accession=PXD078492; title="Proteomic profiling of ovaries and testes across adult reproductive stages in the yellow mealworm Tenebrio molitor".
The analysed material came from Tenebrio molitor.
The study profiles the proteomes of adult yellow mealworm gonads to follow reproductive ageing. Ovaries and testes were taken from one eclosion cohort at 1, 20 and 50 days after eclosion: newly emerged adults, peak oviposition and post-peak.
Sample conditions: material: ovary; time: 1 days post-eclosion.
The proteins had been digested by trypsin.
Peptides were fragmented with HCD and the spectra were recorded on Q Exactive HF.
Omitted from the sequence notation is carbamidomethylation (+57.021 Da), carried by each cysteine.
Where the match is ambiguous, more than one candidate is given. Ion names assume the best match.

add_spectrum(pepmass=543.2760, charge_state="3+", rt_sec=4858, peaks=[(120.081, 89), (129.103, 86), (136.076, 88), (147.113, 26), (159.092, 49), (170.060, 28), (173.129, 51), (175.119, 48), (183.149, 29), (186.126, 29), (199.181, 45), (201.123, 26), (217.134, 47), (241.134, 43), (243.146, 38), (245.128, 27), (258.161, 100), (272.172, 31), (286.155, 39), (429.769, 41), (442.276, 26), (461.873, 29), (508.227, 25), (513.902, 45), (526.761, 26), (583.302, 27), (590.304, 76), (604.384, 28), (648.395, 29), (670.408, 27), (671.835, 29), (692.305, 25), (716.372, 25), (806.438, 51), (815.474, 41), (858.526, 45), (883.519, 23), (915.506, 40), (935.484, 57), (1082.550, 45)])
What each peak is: 175.119 -> y(1) +R | 604.384 -> y(5) | 806.438 -> y(7) +SD | 935.484 -> y(8) +E | 1082.550 -> y(9) +F | 590.304 -> y(10) 2+ +P | 671.835 -> y(11) 2+ +Y | 286.155 -> b(2) +WV | 258.161 -> a(2) | 217.134 -> int PF-CO | 245.128 -> int PF | 120.081 -> imm. F | 136.076 -> imm. Y | 159.092 -> imm. W
Top hit: WVYPFESDSTIKR 99%
Matched intensity: 46%
Backbone bonds with an ion: 7 of 12
Taxon: Tenebrio molitor
Neutral mass: 1626.806 Da